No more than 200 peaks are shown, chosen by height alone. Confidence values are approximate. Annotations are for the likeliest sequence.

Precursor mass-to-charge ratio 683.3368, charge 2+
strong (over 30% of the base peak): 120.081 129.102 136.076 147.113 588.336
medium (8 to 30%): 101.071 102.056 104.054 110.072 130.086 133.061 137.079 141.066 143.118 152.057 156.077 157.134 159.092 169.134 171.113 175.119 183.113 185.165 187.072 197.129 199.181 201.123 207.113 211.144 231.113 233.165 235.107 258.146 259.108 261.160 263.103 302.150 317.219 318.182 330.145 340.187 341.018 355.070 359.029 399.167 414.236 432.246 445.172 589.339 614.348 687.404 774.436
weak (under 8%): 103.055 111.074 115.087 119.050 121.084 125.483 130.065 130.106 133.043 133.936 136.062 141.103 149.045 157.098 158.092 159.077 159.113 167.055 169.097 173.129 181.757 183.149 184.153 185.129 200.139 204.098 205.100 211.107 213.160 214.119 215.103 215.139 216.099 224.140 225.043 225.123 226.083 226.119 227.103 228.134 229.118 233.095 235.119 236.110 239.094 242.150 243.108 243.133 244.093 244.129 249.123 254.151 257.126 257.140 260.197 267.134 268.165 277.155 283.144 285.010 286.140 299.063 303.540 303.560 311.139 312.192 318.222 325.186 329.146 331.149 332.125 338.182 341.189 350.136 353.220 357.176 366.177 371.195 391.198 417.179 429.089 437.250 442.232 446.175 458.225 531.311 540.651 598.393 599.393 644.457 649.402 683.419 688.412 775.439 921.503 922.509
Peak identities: 147.11 (y1 +K), 260.20 (y2 +L), 317.22 (y3 +G), 432.25 (y4 +D), 531.31 (y5 +V), 588.34 (y6 +G), 687.40 (y7 +V), 774.44 (y8 +S), 921.50 (y9 +F), 259.11 (b2 +(pyro)-QF), 330.15 (b3 +A), 445.17 (b4 +D), 129.10 (y1-H2O), 130.09 (y1-NH3), 414.24 (y4-H2O), 231.11 (a2), 302.15 (a3), 417.18 (a4), 226.12 (int. SVG-H2O), 244.13 (int. SVG), 286.14 (int. DGL), 329.15 (int. GVDG), 332.13 (int. DFS-H2O), 350.14 (int. DFS), 371.20 (int. VGVD), 391.20 (int. FSVG), 101.07 (imm. Q), 120.08 (imm. F), 121.08 (imm. F M+1), 130.11 (y1-H2O M+1), 318.22 (y3 M+1), 331.15 (b3 M+1), 446.18 (b4 M+1), 589.34 (y6 M+1), 688.41 (y7 M+1), 775.44 (y8 M+1)
Best candidate: (pyro)-QFADFSVGVDGLK, very strong, 99%
Mods: cyclisation to pyroglutamate on the N-terminus | Theoretical neutral mass: 1364.6612 Da | Explained intensity: 36% | Bond coverage: 11 of 12 | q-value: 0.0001 | From protein: 3-methyl-2-oxobutanoate hydroxymethyltransferase (panB, Q931E6) | Observed mass: 1364.659 Da | Stretches of unproven order: Q1-F2

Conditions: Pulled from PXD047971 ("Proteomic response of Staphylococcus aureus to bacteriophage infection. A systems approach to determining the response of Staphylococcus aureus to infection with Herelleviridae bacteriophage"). Sample from Staphylococcus aureus. Sample details: strain: SA191REV (sequence type 239); material: cells; medium: LB. The protein sample was treated with trypsin for digestion. These spectra were measured on Q Exactive HF.